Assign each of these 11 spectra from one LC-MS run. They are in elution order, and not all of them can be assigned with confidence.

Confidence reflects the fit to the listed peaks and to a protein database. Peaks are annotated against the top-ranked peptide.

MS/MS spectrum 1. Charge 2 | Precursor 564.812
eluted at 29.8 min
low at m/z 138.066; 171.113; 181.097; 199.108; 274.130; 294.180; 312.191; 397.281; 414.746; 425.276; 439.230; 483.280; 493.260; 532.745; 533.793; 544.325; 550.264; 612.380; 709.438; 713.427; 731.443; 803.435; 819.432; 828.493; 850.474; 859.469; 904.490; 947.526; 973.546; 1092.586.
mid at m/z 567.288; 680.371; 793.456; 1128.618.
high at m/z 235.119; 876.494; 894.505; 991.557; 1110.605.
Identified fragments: 439.23 (y3 +RTY), 567.29 (y4 +Q), 680.37 (y5 +I), 793.46 (y6 +L), 894.51 (y7 +T), 991.56 (y8 +P), 235.12 (b2 +HP), 550.26 (y4-NH3), 876.49 (y7-H2O), 973.55 (y8-H2O), 544.33 (b5-H2O), 414.75 (b7-H2O 2+), 1128.62 (prec), 171.11 (internal PT-CO), 181.10 (internal PT-H2O), 199.11 (internal PT), 294.18 (internal PTL-H2O), 312.19 (internal PTL), 425.28 (internal PTLI), 709.44 (internal PTLIQR)
Likeliest peptide: HPTLIQRTY, 0.99

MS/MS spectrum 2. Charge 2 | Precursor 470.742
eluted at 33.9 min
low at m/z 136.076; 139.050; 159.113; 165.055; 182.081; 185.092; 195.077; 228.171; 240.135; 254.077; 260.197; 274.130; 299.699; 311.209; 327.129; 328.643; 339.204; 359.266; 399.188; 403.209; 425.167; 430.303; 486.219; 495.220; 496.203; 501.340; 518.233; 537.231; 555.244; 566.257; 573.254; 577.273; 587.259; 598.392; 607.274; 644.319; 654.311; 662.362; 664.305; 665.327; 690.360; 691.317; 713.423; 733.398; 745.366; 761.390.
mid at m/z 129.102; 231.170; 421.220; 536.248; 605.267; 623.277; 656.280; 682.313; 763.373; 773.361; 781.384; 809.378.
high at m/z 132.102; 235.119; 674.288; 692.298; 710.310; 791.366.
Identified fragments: 132.10 (y1 +L), 231.17 (y2 +V), 235.12 (b2 +HP), 421.22 (b4 +SV), 536.25 (b5 +D), 623.28 (b6 +S), 710.31 (b7 +S), 809.38 (b8 +V), 403.21 (b4-H2O), 518.23 (b5-H2O), 605.27 (b6-H2O), 692.30 (b7-H2O), 791.37 (b8-H2O), 682.31 (a7), 781.38 (a8), 185.09 (internal PS), 399.19 (internal PSVD), 486.22 (internal PSVDS), 573.25 (internal PSVDSS)
Likeliest peptide: HPSVDSSVL, 0.99

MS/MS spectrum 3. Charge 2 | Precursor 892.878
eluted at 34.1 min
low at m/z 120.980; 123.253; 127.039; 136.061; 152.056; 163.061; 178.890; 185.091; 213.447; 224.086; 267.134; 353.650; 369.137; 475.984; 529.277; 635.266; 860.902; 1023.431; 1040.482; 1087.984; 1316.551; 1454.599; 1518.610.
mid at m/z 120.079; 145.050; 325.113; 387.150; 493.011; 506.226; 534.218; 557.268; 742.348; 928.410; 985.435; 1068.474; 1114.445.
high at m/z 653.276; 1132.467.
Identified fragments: 267.13 (y2 +FT), 653.28 (y6), 557.27 (b5), 742.35 (b7 +GQ), 928.41 (b9 +GE), 985.44 (b10 +G), 1132.47 (b11 +M(+15.99)), 1316.55 (b13 +PS), 1518.61 (b15 +SD), 635.27 (y6-H2O), 1068.47 (b11-CH4SO), 185.09 (internal PS), 387.15 (internal PSSD), 534.22 (internal PSSDF), 120.08 (immonium F)
Likeliest peptide: EDRGVGQGEGM(+15.99)PSSDFT, 0.90

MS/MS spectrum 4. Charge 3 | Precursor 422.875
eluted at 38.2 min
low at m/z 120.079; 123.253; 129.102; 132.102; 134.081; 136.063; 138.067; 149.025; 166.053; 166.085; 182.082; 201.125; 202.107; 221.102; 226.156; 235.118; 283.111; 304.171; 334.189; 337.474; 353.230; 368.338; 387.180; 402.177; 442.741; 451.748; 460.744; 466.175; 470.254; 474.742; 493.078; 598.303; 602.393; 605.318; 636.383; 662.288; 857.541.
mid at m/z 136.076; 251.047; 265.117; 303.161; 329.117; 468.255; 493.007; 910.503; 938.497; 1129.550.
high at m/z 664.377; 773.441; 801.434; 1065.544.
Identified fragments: 182.08 (y1 +Y), 329.12 (y2 +M(+15.99)), 466.18 (y3 +H), 662.29 (y5 +PV), 1129.55 (y9), 235.12 (b2 +HP), 334.19 (b3 +V), 605.32 (b5 +RD), 303.16 (b5 2+), 801.43 (b7 +PV), 938.50 (b8 +H), 265.12 (y2-CH4SO), 402.18 (y3-CH4SO), 598.30 (y5-CH4SO), 1065.54 (y9-CH4SO), 460.74 (b8-H2O 2+), 773.44 (a7), 910.50 (a8), 353.23 (internal PVR), 468.26 (internal PVRD), 664.38 (internal PVRDPV), 136.08 (immonium Y)
Likeliest peptide: HPVRDPVHM(+15.99)Y, 0.99

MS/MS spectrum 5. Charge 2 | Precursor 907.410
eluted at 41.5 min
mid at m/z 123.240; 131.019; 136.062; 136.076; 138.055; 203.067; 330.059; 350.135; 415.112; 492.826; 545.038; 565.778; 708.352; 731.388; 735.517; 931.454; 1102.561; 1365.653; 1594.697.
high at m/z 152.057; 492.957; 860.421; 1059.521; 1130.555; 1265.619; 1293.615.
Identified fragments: 731.39 (b6), 860.42 (b7 +E), 931.45 (b8 +A), 1059.52 (b9 +Q), 1130.56 (b10 +A), 565.78 (b10 2+), 1293.62 (b11 +Y), 1594.70 (b14 +ADD), 203.07 (y2-NH3), 1102.56 (a10), 1265.62 (a11), 350.14 (internal YAD), 136.08 (immonium Y)
Likeliest peptide: RAVEFQEAQAYADDNS, 0.90

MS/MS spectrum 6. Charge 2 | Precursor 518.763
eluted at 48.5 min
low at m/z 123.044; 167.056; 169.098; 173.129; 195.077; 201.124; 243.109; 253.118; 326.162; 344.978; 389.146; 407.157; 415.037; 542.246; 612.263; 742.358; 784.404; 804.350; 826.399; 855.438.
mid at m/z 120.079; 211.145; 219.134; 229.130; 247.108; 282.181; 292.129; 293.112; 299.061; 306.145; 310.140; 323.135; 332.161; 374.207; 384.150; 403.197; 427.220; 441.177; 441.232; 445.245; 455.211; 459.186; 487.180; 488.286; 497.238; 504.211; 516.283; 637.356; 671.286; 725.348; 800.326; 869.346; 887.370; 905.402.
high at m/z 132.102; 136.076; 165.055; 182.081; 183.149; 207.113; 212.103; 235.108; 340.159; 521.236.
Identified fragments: 182.08 (y1 +Y), 253.12 (y2 +A), 612.26 (y5 +ETE), 826.40 (y7 +IT), 211.15 (b2 +IP), 784.40 (b7), 855.44 (b8 +A), 235.11 (y2-H2O), 637.36 (b6-H2O), 183.15 (a2), 441.23 (internal PITE), 136.08 (immonium Y)
Likeliest peptide: IPITETEAY, 0.75; else YAALFAFAY, 0.05
The evidence is split between these peptides.

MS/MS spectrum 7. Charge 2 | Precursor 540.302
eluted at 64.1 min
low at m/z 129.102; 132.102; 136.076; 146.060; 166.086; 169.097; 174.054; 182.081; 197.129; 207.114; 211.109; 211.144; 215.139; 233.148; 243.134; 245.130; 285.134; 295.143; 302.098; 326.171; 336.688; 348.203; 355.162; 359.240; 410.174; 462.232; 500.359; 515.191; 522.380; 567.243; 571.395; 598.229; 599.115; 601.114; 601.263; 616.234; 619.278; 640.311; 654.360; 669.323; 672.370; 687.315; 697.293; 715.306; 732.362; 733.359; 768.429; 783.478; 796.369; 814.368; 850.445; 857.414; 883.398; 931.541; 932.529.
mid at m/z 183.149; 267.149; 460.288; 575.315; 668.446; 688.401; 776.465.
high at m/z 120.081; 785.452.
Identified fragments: 132.10 (y1 +L), 359.24 (y3 +AR), 460.29 (y4 +T), 575.32 (y5 +D), 688.40 (y6 +L), 785.45 (y7 +P), 932.53 (y8 +F), 295.14 (b2 +FF), 768.43 (y7-NH3), 267.15 (a2), 183.15 (internal PL-CO), 211.14 (internal PL), 245.13 (internal FP), 326.17 (internal PLD), 654.36 (internal PLDTAR), 120.08 (immonium F)
Likeliest peptide: FFPLDTARL, 0.99
Another precursor seems to contribute: FFDPAIRVL, 2+, precursor 539.31. Ions: 410.17 (b3), 500.36 (y4), 571.40 (y5), 668.45 (y6), 783.48 (y7)

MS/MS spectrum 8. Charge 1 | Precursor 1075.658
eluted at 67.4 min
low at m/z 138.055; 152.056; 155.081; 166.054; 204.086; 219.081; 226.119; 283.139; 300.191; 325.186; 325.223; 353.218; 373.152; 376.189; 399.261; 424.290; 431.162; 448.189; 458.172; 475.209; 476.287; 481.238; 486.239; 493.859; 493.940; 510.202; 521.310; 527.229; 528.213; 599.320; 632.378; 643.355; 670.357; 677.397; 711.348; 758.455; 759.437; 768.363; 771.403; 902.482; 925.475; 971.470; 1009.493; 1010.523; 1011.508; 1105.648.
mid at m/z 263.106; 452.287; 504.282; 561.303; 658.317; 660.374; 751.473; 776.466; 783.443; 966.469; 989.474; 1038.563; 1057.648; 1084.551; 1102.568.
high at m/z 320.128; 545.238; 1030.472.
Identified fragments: 300.19 (y3 +PAL), 399.26 (y4 +V), 751.47 (y8), 226.12 (b2 +QP), 325.19 (b3 +V), 521.31 (b5 +PV), 677.40 (b7 +GV), 776.47 (b8 +V), 504.28 (b5-NH3), 561.30 (b6-NH3), 660.37 (b7-NH3), 758.46 (b8-H2O), 759.44 (b8-NH3), 1057.65 (prec-H2O), 353.22 (internal VPVG), 452.29 (internal PVGVV)
Likeliest peptide: QPVPVGVVPAL, 0.99

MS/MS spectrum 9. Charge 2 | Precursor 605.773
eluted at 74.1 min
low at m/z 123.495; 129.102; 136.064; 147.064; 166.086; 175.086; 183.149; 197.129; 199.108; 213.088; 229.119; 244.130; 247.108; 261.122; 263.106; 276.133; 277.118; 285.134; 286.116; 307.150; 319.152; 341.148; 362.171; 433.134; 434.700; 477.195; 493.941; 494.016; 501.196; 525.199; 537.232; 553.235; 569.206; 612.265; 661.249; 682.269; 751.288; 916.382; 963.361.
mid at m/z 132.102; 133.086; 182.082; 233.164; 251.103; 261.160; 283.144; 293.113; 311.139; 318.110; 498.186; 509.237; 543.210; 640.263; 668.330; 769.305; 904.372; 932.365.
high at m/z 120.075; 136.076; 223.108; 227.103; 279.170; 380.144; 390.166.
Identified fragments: 132.10 (y1 +L), 279.17 (y2 +F), 668.33 (y5 +PEY), 251.10 (b2 +SY), 380.14 (b3 +E), 543.21 (b4 +Y), 640.26 (b5 +P), 769.31 (b6 +E), 932.37 (b7 +Y), 261.16 (y2-H2O), 525.20 (b4-H2O), 751.29 (b6-H2O), 223.11 (a2), 612.27 (a5), 904.37 (a7), 390.17 (internal EYP), 537.23 (internal PEYF), 136.08 (immonium Y)
Likeliest peptide: SYEYPEYFL, 0.99

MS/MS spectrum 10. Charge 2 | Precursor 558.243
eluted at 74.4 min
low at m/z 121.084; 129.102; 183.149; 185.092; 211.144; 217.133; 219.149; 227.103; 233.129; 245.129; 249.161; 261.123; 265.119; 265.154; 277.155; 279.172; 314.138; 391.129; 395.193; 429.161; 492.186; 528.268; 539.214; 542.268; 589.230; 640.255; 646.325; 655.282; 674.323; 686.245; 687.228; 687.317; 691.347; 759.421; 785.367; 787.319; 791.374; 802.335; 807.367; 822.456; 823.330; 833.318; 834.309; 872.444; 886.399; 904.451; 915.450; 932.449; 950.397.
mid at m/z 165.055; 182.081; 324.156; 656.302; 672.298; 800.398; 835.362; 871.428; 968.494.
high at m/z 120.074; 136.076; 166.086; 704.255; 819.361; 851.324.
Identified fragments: 166.09 (y1 +F), 265.15 (y2 +V), 687.32 (y5 +QM(+15.99)F), 314.14 (b3 +DPT), 429.16 (b4 +D), 704.26 (b6 +QM(+15.99)), 851.32 (b7 +F), 950.40 (b8 +V), 539.21 (b5-H2O), 640.26 (b6-CH4SO), 686.25 (b6-H2O), 687.23 (b6-NH3), 833.32 (b7-H2O), 886.40 (b8-CH4SO), 185.09 (a2), 823.33 (a7), 391.13 (internal DQM(+15.99)), 589.23 (internal PTDQM(+15.99))
Likeliest peptide: DPTDQM(+15.99)FVF, 0.99

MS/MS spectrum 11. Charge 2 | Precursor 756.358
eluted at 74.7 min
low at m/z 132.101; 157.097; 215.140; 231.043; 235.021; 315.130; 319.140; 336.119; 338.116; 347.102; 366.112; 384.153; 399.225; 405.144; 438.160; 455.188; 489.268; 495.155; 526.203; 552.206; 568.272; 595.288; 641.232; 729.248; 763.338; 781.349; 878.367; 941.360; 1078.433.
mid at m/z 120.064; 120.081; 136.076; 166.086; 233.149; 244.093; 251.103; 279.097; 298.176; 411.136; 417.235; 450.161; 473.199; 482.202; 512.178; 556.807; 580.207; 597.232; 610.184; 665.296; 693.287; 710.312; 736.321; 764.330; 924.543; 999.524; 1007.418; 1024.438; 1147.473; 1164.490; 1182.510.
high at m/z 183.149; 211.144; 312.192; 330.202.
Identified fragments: 120.06 (y1 +T), 233.15 (y2 +L), 330.20 (y3 +P), 417.24 (y4 +S), 279.10 (b2 +DY), 336.12 (b3 +G), 450.16 (b4 +N), 597.23 (b5 +F), 710.31 (b6 +L), 781.35 (b7 +A), 1024.44 (b9 +NE), 1182.51 (b11 +AS), 215.14 (y2-H2O), 312.19 (y3-H2O), 399.23 (y4-H2O), 580.21 (b5-NH3), 693.29 (b6-NH3), 763.34 (b7-H2O), 764.33 (b7-NH3), 878.37 (b8-NH3), 1007.42 (b9-NH3), 1164.49 (b11-H2O), 251.10 (a2), 183.15 (internal PL-CO), 211.14 (internal PL), 244.09 (internal NE), 298.18 (internal SPL), 315.13 (internal ANE), 319.14 (internal GNF), 482.20 (internal YGNF), 120.08 (immonium F), 136.08 (immonium Y)
Likeliest peptide: DYGNFLANEASPLT, 0.99

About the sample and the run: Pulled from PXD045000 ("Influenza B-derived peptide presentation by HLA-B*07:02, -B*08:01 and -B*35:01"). Species sampled: Homo sapiens. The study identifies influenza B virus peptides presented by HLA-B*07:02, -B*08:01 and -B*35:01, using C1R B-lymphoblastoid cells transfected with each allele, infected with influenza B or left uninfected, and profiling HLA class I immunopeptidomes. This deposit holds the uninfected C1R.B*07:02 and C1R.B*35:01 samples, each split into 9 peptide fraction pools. The sample: strain: C1R.B*35:01; material: B-lymphoblastoid cells; genotype: transfected with HLA-B*35:01; treatment: uninfected; extract: HLA class I peptides immunopurified with W6/32 antibody; fraction: pool 4. Measurement was carried out with no protease digestion. These spectra were measured on Q Exactive.